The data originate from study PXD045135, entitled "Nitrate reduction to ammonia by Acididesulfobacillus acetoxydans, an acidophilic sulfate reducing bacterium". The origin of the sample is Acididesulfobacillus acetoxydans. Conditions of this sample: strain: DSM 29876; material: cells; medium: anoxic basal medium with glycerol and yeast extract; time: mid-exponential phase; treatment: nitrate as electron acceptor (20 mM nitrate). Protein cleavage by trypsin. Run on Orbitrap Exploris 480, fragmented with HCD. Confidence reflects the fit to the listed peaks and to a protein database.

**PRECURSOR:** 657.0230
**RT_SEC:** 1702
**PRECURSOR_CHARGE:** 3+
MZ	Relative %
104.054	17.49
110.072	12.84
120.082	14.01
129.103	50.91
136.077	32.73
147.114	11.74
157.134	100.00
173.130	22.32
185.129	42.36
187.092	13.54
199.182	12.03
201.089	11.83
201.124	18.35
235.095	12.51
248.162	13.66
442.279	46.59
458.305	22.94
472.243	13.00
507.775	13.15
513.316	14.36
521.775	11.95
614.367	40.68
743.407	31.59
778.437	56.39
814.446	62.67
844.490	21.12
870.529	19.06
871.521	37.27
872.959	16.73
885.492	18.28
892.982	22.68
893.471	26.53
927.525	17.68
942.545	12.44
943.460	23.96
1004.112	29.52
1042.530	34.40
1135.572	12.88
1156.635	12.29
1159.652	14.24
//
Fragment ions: 442.279 = y4+; 513.316 = y5+; 614.367 = y6+; 743.407 = y7+; 814.446 = y8+; 927.525 = y9+; 778.437 = y14++; 892.982 = y16++; 185.129 = b2+; 943.460 = b8+; 472.243 = b8++; 1042.530 = b9+; 521.775 = b9++; 1156.635 = y11-NH3+; 157.134 = a2+; 201.089 = int AE; 120.082 = F immonium
Proposed peptide: ALNDPERFVIAETAPAVR, probability 0.99
PTMs: none
Formula: C87H141N25O27
Theoretical neutral mass: 1968.0429 Da
Error: +2.2 ppm
Bond coverage: 9 of 17
Neutral mass: 1968.047 Da
Order taken from the database: A1-L2, N3-D4, P5-F8, P15-R18